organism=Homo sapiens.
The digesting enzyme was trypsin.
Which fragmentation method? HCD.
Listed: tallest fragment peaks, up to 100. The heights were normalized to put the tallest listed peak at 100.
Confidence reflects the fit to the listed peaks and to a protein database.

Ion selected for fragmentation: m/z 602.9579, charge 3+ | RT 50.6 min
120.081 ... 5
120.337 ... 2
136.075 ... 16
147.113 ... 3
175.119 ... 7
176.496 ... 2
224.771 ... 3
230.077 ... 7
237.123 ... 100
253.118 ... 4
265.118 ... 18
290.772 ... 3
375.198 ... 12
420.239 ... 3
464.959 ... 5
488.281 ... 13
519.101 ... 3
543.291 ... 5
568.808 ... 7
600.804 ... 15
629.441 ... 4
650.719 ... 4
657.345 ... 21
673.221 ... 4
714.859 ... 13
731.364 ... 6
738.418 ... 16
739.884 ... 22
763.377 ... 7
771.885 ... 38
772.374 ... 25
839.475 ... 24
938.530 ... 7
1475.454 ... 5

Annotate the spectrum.
immonium Y = 136.075; y1 = 175.119; int ND = 230.077; a2 = 237.123; b2 = 265.118; y3 = 375.198; y7^2 = 420.239; y4 = 488.281; y9^2 = 543.291; y10-CH4SO^2 = 568.808; y10^2 = 600.804; y11^2 = 657.345; y12^2 = 714.859; y6 = 738.418; y13-CH4SO^2 = 739.884; y13^2 = 771.885; y7 = 839.475

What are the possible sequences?
1. TYNDIDM(+15.99)VTHLLAER [very likely]

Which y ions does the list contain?
y1, y3, y4, y6, y7, y9, y10, y11, y12 and y13.